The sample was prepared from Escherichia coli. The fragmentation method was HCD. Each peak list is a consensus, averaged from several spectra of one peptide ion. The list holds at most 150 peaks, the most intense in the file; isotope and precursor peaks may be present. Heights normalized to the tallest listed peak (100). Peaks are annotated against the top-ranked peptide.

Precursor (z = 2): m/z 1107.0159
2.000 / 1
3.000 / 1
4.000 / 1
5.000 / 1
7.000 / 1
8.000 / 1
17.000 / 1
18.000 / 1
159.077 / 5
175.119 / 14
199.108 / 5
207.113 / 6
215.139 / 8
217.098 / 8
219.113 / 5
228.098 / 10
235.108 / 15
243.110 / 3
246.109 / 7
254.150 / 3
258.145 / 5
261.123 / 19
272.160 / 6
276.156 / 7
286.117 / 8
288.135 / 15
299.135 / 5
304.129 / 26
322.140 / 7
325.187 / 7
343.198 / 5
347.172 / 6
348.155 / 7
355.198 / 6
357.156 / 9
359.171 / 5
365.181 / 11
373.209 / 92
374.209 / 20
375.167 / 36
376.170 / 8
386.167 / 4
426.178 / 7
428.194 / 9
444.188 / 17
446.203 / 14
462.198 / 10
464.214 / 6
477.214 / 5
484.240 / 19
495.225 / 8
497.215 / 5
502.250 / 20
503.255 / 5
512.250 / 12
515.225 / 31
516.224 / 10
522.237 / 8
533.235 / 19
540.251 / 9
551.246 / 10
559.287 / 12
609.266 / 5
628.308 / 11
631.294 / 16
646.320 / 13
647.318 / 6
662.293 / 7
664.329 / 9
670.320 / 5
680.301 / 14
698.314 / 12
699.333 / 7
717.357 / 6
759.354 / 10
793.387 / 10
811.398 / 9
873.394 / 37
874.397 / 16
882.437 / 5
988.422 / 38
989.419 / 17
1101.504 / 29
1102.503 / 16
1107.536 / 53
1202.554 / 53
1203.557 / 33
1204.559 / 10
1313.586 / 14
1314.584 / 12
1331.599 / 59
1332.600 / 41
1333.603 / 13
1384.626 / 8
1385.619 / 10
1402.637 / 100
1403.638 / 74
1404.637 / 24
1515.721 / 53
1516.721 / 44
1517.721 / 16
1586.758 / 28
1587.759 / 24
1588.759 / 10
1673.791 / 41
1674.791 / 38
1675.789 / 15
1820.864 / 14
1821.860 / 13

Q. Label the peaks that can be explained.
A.
| m/z | ion |
|---|---|
| 276.156 | y_2 +EK |
| 373.209 | y_3 +P |
| 502.250 | y_4 +E |
| 631.294 | y_5 +E |
| 759.354 | y_6 +Q |
| 873.394 | y_7 +N |
| 988.422 | y_8 +D |
| 1101.504 | y_9 +L |
| 1202.554 | y_10 +T |
| 1331.599 | y_11 +E |
| 1402.637 | y_12 +A |
| 1515.721 | y_13 +L |
| 1586.758 | y_14 +A |
| 1673.791 | y_15 +S |
| 1820.864 | y_16 +F |
| 235.108 | b_2 +FS |
| 322.140 | b_3 +S |
| 540.251 | b_5 +AF |
| 698.314 | b_7 +SA |
| 811.398 | b_8 +L |
| 882.437 | b_9 +A |
| 258.145 | y_2-18 |
| 355.198 | y_3-18 |
| 484.240 | y_4-18 |
| 1313.586 | y_11-18 |
| 1384.626 | y_12-18 |
| 1385.619 | y_12-17 |
| 217.098 | b_2-18 |
| 304.129 | b_3-18 |
| 375.167 | b_4-18 |
| 522.237 | b_5-18 |
| 609.266 | b_6-18 |
| 680.301 | b_7-18 |
| 793.387 | b_8-18 |
| 207.113 | a_2 |
| 512.250 | a_5 |
| 670.320 | a_7 |
| 159.077 | int SA |
| 215.139 | int TL |
| 219.113 | int AF |
| 228.098 | int SSA-18 |
| 243.110 | int NQ |
| 246.109 | int SSA |
| 254.150 | int SAL-18 |
| 272.160 | int SAL |
| 343.198 | int SALA |
| 374.209 | y_3+i |
| 376.170 | b_4-18+i |
| 503.255 | y_4+i |
| 874.397 | y_7+i |
| 989.419 | y_8+i |
| 1102.503 | y_9+i |
| 1203.557 | y_10+i |
| 1204.559 | y_10+2i |
| 1314.584 | y_11-18+i |
| 1332.600 | y_11+i |
| 1333.603 | y_11+2i |
| 1403.638 | y_12+i |
| 1404.637 | y_12+2i |
| 1516.721 | y_13+i |
| 1517.721 | y_13+2i |
| 1587.759 | y_14+i |
| 1588.759 | y_14+2i |
| 1674.791 | y_15+i |
| 1675.789 | y_15+2i |
| 1821.860 | y_16+i |

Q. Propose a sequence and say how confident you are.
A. FSSAFSALAETLDNQEEPEK
Posterior probability: 99%